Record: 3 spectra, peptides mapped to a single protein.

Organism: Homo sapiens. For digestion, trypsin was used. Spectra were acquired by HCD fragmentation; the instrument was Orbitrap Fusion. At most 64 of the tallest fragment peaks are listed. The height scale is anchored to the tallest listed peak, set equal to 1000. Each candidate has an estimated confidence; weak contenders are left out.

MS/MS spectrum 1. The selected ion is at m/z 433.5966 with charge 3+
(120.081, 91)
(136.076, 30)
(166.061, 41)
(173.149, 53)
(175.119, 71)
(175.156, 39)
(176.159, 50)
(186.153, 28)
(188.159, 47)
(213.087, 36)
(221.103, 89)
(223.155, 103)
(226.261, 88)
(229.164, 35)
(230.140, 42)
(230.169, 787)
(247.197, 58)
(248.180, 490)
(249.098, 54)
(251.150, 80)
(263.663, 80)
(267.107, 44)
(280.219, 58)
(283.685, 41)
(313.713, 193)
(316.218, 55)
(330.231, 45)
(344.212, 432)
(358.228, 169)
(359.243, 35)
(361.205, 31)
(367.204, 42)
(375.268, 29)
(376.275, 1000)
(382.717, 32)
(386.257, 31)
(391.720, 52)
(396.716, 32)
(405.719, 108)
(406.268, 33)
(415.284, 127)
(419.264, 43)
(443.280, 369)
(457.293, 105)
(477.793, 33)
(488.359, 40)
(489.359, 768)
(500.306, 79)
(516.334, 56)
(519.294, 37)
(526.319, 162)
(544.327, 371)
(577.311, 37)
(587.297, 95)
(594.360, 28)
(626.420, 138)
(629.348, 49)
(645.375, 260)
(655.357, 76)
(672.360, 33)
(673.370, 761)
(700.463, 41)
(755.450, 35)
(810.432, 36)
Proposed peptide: (tmt)-NVTEHLK(tmt)
Certainty: 90%
Interpreted peaks:
| m/z | ion |
|---|---|
| 223.16 | HL-28 internal |
| 230.17 | tag ion |
| 249.10 | EH-18 internal |
| 251.15 | HL internal |
| 267.11 | EH internal |
| 313.71 | y3^2+ |
| 316.22 | a1 |
| 344.21 | b1 |
| 376.28 | y1 |
| 396.72 | b5-18^2+ |
| 405.72 | b5^2+ |
| 415.28 | a2 |
| 443.28 | b2 |
| 489.36 | y2 |
| 516.33 | a3 |
| 526.32 | b3-18 |
| 544.33 | b3 |
| 626.42 | y3 |
| 645.38 | a4 |
| 655.36 | b4-18 |
| 673.37 | b4 |
| 810.43 | b5 |

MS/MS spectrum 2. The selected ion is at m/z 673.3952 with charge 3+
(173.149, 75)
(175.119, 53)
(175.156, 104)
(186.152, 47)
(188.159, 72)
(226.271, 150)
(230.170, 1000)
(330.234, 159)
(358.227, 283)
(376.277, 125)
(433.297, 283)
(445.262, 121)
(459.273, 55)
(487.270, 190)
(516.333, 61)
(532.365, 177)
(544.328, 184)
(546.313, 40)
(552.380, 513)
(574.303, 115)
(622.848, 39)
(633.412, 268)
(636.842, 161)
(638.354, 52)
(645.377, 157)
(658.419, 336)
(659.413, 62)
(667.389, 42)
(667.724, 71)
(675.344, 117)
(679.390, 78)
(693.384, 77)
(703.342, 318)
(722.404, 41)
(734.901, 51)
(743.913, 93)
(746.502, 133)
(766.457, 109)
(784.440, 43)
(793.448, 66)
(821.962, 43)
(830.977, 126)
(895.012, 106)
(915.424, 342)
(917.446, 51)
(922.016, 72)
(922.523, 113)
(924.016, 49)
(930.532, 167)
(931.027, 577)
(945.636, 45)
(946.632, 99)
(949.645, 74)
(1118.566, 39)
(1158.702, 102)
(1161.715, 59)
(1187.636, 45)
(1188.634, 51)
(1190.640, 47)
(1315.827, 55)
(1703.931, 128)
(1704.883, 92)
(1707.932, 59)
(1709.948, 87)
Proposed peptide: (tmt)-QESEPDK(tmt)LTVGK(tmt)
Certainty: 99%
Interpreted peaks:
| m/z | ion |
|---|---|
| 230.17 | tag ion |
| 330.23 | a1 |
| 358.23 | b1 |
| 376.28 | y1 |
| 433.30 | y2 |
| 459.27 | a2 |
| 487.27 | b2 |
| 532.37 | y3 |
| 546.31 | a3 |
| 552.38 | y6^2+ |
| 574.30 | b3 |
| 633.41 | y4 |
| 636.84 | b7^2+ |
| 658.42 | y8^2+ |
| 667.39 | p-18^3+ |
| 667.72 | p-17^3+ |
| 693.38 | b8^2+ |
| 703.34 | b4 |
| 734.90 | b9-18^2+ |
| 743.91 | b9^2+ |
| 746.50 | y5 |
| 766.46 | y10^2+ |
| 784.44 | b10-18^2+ |
| 793.45 | b10^2+ |
| 821.96 | b11^2+ |
| 830.98 | y11^2+ |
| 915.42 | b6 |
| 1315.83 | y8 |

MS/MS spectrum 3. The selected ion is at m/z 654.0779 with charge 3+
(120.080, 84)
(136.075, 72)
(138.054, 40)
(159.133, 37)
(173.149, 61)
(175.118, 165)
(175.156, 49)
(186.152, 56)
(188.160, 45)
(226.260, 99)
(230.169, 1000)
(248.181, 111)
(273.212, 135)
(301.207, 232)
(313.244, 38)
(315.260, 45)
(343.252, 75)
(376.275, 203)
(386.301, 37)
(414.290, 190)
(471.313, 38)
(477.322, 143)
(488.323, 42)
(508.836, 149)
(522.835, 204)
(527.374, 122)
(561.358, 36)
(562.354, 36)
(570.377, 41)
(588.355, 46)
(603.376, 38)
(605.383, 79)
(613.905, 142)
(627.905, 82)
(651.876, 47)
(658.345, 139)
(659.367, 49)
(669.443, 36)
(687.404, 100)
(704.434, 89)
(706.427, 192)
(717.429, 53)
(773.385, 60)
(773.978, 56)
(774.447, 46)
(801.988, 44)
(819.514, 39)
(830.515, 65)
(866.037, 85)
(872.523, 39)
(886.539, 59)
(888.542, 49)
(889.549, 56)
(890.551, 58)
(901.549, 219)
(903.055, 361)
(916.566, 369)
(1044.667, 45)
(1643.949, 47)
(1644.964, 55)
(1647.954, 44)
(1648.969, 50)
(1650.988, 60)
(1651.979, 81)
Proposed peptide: (tmt)-ALLC(cam)K(tmt)PITQTK(tmt)
Certainty: 99%
Interpreted peaks:
| m/z | ion |
|---|---|
| 230.17 | tag ion |
| 273.21 | a1 |
| 301.21 | b1 |
| 376.28 | y1 |
| 386.30 | a2 |
| 414.29 | b2 |
| 477.32 | y2 |
| 522.84 | b5^2+ |
| 527.37 | b3 |
| 562.35 | b6-18^2+ |
| 588.36 | y3-17 |
| 605.38 | y3 |
| 627.91 | b7^2+ |
| 687.40 | b4 |
| 706.43 | y4 |
| 717.43 | y8^2+ |
| 773.98 | y9^2+ |
| 819.51 | y5 |
| 830.52 | y10^2+ |
| 916.57 | y6 |
| 1044.67 | b5 |

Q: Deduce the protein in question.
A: Zinc finger MYM-type protein 4 (ZMYM4, Q5VZL5).